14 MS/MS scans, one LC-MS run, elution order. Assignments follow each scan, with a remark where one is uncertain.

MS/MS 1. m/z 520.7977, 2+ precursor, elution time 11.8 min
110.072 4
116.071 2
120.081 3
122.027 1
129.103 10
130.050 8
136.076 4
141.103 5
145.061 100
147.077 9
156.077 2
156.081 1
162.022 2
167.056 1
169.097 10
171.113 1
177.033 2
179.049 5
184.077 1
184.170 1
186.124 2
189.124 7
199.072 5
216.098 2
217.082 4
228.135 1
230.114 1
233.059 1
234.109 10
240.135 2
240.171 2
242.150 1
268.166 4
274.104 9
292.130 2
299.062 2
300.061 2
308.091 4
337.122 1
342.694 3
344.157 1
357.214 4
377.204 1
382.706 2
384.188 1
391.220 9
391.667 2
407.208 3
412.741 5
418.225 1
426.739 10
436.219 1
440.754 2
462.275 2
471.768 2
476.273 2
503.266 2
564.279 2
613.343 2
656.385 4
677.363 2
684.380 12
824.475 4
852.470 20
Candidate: VQRTQAPAVA, very likely
Precursor error: +3.3 ppm
Share of listed intensity explained: 27%
Bonds covered: 6 of 9
Stretches of unproven order: V1-Q2, R3-Q5
Annotated peaks:
| m/z | ion |
|---|---|
| 852.470 | b8 |
| 684.380 | b6 |
| 426.739 | b8^2+ |
| 391.220 | b7^2+ |
| 189.124 | y2 |
| 824.475 | a8 |
| 357.214 | y4 |
| 268.166 | PAV internal |
| 656.385 | a6 |
| 342.694 | b6^2+ |
| 613.343 | b5 |
| 476.273 | b9^2+ |
| 382.706 | b7-NH3^2+ |
| 240.135 | APA internal |
| 242.150 | y3-H2O |
| 171.113 | y2-H2O |
| 418.225 | b8-NH3^2+ |
| 228.135 | b2 |

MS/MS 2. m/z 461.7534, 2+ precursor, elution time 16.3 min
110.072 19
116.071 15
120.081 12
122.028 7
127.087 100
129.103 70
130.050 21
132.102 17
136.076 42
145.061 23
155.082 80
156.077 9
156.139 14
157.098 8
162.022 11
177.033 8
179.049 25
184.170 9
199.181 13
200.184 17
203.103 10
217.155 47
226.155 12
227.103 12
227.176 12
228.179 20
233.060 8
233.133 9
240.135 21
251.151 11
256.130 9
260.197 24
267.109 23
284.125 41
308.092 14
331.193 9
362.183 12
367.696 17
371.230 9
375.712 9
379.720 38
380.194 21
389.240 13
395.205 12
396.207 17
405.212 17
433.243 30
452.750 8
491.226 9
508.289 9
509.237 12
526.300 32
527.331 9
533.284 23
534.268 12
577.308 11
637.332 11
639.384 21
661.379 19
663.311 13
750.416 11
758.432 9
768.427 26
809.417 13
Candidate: GPELHEKL, near certain
Precursor error: +0.3 ppm
Share of listed intensity explained: 48%
Bonds covered: 7 of 7
Stretches of unproven order: none
Annotated peaks:
| m/z | ion |
|---|---|
| 127.087 | a2 |
| 155.082 | b2 |
| 284.125 | b3 |
| 526.300 | y4 |
| 433.243 | y7^2+ |
| 768.427 | y6 |
| 260.197 | y2 |
| 267.109 | HE internal |
| 380.194 | ELH internal |
| 639.384 | y5 |
| 110.072 | imm H |
| 396.207 | b7^2+ |
| 132.102 | y1 |
| 389.240 | y3 |
| 663.311 | b6 |
| 534.268 | b5 |
| 509.237 | ELHE internal |
| 362.183 | ELH-H2O internal |
| 227.103 | PE internal |
| 395.205 | HEK internal |
| 251.151 | LH internal |
| 750.416 | y6-H2O |
| 256.130 | a3 |
| 375.712 | y6-H2O^2+ |
| 508.289 | y4-H2O |
| 371.230 | y3-H2O |
| 452.750 | p-H2O^2+ |

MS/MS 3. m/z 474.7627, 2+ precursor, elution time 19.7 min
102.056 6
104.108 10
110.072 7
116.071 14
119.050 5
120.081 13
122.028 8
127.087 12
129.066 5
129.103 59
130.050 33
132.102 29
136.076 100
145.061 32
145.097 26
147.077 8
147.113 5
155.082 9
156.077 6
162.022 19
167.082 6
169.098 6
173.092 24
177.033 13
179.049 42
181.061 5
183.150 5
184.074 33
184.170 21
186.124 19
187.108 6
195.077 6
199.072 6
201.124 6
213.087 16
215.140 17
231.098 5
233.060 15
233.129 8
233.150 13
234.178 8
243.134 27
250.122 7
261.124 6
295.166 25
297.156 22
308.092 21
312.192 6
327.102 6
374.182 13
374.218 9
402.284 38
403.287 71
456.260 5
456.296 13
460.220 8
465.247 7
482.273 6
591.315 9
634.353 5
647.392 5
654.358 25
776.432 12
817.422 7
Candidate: ATGKPAQYI, likely
Annotated peaks:
| m/z | ion |
|---|---|
| 136.076 | imm Y |
| 132.102 | y1 |
| 145.097 | a2 |
| 295.166 | y2 |
| 654.358 | b7 |
| 173.092 | b2 |
| 297.156 | PAQ internal |
| 776.432 | y7 |
| 591.315 | y5 |
| 155.082 | b2-H2O |
| 460.220 | PAQY internal |
| 817.422 | b8 |

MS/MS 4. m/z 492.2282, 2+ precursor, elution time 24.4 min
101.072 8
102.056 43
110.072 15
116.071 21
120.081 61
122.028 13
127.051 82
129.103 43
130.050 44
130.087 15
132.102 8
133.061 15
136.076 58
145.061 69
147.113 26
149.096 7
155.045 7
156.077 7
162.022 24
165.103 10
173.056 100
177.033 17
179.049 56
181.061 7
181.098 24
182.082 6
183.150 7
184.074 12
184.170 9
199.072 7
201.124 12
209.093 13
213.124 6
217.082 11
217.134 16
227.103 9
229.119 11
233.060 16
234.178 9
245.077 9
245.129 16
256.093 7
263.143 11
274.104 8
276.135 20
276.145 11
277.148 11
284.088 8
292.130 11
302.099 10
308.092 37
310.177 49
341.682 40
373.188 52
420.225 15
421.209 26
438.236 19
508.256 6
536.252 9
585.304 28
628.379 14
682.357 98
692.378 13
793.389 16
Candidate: none found

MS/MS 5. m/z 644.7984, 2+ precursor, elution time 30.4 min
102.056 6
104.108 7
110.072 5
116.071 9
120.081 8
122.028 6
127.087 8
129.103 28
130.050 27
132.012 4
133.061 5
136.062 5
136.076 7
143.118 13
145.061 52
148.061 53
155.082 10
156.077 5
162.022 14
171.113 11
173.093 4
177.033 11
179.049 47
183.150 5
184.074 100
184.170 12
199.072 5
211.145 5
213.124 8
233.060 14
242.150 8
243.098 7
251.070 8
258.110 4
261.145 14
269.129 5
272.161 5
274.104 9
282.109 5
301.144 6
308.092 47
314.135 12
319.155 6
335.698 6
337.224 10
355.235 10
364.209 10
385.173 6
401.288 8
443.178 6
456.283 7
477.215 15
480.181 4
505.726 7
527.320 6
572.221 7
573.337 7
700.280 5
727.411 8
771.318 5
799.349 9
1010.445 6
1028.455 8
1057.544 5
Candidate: VPTDEEQATGLE, likely
Annotated peaks:
| m/z | ion |
|---|---|
| 148.061 | y1 |
| 130.050 | y1-H2O |
| 261.145 | y2 |
| 799.349 | b7 |
| 1028.455 | b10 |
| 1010.445 | b10-H2O |
| 102.056 | imm E |

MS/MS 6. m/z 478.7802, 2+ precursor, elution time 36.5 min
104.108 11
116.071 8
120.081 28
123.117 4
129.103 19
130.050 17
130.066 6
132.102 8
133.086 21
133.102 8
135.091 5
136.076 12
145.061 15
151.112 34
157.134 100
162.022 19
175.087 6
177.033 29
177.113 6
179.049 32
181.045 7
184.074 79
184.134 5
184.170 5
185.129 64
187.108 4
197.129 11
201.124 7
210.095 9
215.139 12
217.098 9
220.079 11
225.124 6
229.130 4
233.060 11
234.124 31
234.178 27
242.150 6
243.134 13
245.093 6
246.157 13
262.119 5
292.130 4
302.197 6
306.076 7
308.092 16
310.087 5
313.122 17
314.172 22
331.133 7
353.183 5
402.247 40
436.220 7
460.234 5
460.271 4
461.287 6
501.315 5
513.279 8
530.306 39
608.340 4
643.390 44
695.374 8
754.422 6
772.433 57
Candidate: ALELQGVRA, very likely
Precursor error: +0.8 ppm
Share of listed intensity explained: 38%
Bonds covered: 5 of 8
Stretches of unproven order: A1-L2, G6-V7, R8-A9
Annotated peaks:
| m/z | ion |
|---|---|
| 157.134 | a2 |
| 185.129 | b2 |
| 772.433 | y7 |
| 643.390 | y6 |
| 402.247 | y4 |
| 530.306 | y5 |
| 314.172 | b3 |
| 246.157 | y2 |
| 513.279 | y5-NH3 |
| 754.422 | y7-H2O |
| 229.130 | y2-NH3 |

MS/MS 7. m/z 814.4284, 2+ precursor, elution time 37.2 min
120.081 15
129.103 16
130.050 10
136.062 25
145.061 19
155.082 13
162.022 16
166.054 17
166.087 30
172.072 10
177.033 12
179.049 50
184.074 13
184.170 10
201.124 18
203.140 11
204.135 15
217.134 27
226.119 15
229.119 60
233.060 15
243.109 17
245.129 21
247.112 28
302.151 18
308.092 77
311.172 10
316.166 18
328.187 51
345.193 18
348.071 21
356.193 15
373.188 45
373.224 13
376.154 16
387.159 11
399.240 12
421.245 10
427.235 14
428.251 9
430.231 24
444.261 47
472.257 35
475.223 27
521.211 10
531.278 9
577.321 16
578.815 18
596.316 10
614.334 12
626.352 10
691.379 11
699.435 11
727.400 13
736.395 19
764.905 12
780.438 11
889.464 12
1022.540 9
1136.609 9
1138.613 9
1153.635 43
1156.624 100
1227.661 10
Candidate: VEVM(+15.99)PQNQKAIGNAL, very likely
Precursor error: +1.4 ppm
Share of listed intensity explained: 19%
Bonds covered: 4 of 14
Stretches of unproven order: V1-E2, P5-N13, A14-L15
Annotated peaks:
| m/z | ion |
|---|---|
| 229.119 | b2 |
| 328.187 | b3 |
| 1153.635 | y11 |
| 475.223 | b4 |
| 201.124 | a2 |
| 577.321 | y11^2+ |
| 356.193 | y4-H2O |
| 203.140 | y2 |
| 1136.609 | y11-NH3 |

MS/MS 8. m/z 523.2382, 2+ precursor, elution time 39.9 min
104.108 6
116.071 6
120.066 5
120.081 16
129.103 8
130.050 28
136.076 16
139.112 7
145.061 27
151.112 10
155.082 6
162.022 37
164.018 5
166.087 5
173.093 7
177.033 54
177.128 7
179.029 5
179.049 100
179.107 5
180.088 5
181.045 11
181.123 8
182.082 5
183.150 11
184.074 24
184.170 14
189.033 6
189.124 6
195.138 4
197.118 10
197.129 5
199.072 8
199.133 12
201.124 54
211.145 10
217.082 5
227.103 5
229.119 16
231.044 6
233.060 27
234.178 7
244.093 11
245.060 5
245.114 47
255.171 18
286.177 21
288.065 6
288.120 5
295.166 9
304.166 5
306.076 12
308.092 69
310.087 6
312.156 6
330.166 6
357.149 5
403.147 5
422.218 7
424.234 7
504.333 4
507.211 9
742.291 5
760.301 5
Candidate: no reliable match

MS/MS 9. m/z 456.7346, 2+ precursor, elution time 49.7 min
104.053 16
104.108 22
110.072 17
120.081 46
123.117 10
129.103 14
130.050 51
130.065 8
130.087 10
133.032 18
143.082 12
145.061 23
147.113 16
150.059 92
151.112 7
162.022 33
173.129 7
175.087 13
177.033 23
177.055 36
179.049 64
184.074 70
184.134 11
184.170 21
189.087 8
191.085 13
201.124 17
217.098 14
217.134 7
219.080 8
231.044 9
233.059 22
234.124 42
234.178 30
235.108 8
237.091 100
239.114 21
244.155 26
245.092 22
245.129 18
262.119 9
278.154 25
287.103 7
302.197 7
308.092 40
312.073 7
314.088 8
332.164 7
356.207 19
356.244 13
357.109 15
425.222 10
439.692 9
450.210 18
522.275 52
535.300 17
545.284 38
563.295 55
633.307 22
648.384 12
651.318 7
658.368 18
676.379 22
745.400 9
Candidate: HTGPGLLSM, toss-up; or HTGPGILSM, toss-up
The sequence fits with Ile and with Leu.
Annotated peaks for the first candidate:
| m/z | ion |
|---|---|
| 237.091 | y2 |
| 150.059 | y1 |
| 563.295 | b6 |
| 545.284 | b6-H2O |
| 676.379 | b7 |
| 239.114 | b2 |
| 450.210 | b5 |
| 658.368 | b7-H2O |
| 535.300 | a6 |
| 110.072 | imm H |
| 104.053 | imm M |
| 648.384 | a7 |
| 745.400 | b8-H2O |
| 219.080 | y2-H2O |
| 332.164 | y3-H2O |

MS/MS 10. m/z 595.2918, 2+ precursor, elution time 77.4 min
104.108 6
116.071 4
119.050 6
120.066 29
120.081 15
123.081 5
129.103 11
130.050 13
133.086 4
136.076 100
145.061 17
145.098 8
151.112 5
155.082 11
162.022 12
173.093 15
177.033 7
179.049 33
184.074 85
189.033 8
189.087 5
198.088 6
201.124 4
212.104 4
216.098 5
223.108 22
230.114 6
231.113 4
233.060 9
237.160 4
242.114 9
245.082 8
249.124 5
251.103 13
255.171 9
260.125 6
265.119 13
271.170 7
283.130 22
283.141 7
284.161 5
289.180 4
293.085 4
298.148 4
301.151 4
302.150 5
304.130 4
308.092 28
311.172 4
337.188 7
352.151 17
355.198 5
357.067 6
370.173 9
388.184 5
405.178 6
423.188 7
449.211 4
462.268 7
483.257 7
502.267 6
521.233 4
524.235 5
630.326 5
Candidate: ATQSLFTASYT, very likely
Precursor error: +2.3 ppm
Share of listed intensity explained: 41%
Bonds covered: 5 of 10
Stretches of unproven order: A1-T2, L5-S9
Annotated peaks:
| m/z | ion |
|---|---|
| 136.076 | imm Y |
| 120.066 | y1 |
| 283.130 | y2 |
| 352.151 | y3-H2O |
| 120.081 | imm F |
| 173.093 | b2 |
| 265.119 | y2-H2O |
| 155.082 | b2-H2O |
| 242.114 | TAS-H2O internal |
| 370.173 | b4-H2O |
| 145.098 | a2 |
| 483.257 | b5-H2O |
| 283.141 | b3-H2O |
| 423.188 | y4-H2O |
| 260.125 | TAS internal |
| 388.184 | b4 |
| 524.235 | y5-H2O |
| 630.326 | b6-H2O |
| 301.151 | b3 |

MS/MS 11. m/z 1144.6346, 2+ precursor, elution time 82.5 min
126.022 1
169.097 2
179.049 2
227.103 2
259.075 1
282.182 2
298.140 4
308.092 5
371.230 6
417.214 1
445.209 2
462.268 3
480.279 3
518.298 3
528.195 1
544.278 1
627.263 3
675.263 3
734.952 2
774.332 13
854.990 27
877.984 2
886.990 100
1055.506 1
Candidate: unknown

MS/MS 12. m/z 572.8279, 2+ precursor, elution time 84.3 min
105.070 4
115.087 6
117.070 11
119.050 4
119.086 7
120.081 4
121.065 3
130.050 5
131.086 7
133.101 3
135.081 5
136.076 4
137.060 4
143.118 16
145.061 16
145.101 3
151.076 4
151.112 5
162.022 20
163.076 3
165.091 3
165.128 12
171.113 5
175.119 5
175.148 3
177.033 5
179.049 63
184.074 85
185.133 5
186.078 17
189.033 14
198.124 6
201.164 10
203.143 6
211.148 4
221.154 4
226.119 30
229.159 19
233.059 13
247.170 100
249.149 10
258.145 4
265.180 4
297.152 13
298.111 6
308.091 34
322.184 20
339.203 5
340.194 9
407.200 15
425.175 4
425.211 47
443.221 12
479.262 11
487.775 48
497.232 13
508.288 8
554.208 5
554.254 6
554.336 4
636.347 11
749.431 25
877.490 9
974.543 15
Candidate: AVPQLQGYLR, near certain
Precursor error: +1.1 ppm
Share of listed intensity explained: 18%
Bonds covered: 6 of 9
Stretches of unproven order: A1-V2, G7-L9
Annotated peaks:
| m/z | ion |
|---|---|
| 487.775 | y8^2+ |
| 749.431 | y6 |
| 143.118 | a2 |
| 974.543 | y8 |
| 479.262 | y8-NH3^2+ |
| 636.347 | y5 |
| 877.490 | y7 |
| 508.288 | y4 |
| 171.113 | b2 |
| 175.119 | y1 |
| 136.076 | imm Y |

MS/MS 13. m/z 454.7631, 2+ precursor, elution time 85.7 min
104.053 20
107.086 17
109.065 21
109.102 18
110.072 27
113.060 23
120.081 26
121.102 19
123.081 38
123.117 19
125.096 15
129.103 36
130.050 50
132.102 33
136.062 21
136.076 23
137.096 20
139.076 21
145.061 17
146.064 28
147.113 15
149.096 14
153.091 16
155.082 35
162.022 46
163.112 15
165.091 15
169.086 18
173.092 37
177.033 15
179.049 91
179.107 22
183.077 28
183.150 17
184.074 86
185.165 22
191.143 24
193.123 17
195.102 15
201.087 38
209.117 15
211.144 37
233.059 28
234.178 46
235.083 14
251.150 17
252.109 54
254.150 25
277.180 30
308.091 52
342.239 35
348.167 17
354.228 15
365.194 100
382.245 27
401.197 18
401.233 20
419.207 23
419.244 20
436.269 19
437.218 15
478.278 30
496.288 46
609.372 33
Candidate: no confident match

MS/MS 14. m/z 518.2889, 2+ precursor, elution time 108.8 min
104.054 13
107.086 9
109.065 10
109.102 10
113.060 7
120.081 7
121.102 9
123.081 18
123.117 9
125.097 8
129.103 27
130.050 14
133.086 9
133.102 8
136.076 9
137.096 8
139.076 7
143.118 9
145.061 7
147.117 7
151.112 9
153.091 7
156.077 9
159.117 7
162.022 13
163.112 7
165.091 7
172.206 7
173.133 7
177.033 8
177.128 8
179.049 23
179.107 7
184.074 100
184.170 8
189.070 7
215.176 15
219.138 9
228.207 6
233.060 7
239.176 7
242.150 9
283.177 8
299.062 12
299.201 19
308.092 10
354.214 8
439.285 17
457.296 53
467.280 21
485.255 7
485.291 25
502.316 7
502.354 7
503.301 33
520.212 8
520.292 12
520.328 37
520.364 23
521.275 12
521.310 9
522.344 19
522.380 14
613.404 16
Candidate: unassigned

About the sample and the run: The sample derives from Mus musculus. Peptidome map of seven metabolically active mouse tissues (liver, muscle, ileum, brain, pancreas, epididymal and subcutaneous fat) from four diabetes-research mouse groups: leptin receptor-deficient db/db versus db/+ on C57BL/KS, and C57BL/6J on low-fat versus high-fat diet, with 12 animals per group. The data were used to train a machine learning model that ranks candidate bioactive peptides, some of which were then tested for function. Sample details: material: liver; strain: C57BL/KS; genotype: Lepr db/+; health: lean control; time: age 15 weeks. The samples were not digested with a protease. MS/MS fragmentation: HCD.